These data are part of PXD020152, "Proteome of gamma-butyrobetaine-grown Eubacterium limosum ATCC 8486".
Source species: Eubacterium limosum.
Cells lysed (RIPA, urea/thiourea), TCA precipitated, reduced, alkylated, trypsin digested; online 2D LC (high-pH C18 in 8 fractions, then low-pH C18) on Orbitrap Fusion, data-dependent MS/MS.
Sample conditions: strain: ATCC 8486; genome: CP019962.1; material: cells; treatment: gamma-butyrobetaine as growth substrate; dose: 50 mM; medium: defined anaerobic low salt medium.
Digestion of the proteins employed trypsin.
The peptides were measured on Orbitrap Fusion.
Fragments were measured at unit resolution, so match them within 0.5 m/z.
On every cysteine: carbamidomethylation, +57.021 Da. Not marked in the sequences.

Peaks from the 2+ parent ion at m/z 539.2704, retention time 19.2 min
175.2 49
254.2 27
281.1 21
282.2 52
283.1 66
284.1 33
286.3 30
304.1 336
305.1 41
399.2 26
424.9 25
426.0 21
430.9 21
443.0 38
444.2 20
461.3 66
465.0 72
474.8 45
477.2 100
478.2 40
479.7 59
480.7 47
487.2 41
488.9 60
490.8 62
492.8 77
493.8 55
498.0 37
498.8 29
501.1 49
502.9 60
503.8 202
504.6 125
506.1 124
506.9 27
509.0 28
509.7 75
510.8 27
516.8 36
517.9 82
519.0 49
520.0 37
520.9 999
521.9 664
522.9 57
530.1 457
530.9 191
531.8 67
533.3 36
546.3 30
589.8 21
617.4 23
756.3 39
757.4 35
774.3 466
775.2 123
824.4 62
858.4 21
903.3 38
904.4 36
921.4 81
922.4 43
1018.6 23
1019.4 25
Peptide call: RPYEVEER (good)
Chemical formula: C46H72N14O16; Explained intensity: 29%; Bond coverage: 5 of 7; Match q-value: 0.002; Order not fixed by the main ion series: Y3-E4, V5-E6
Marked peaks:
175.2 y1
304.1 y2
824.4 y6
921.4 y7
254.2 b2
546.3 b4
774.3 b6
399.2 b3-H2O
756.3 b6-H2O
530.1 p-H2O²⁺
775.2 b6+i
922.4 y7+i